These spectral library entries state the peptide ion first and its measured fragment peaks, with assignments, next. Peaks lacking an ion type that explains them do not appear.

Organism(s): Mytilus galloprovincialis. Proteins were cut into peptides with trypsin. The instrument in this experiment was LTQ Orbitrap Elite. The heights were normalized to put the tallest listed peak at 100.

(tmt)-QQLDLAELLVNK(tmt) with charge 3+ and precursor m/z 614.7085
102.0546 ... 11% = imm. E;
230.1707 ... 34% = whole tag;
358.2288 ... 12% = b1+;
376.2754 ... 20% = y1+;
486.2861 ... 14% = b2+;
490.3184 ... 56% = y2+;
589.3884 ... 63% = y3+;
599.3726 ... 18% = b3+;
702.4675 ... 8% = y4+;
714.3992 ... 100% = b4+;
827.4878 ... 44% = b5+;
898.5203 ... 61% = b6+;
999.5626 ... 17% = a7+;
1027.5662 ... 40% = b7+
How sure: 99%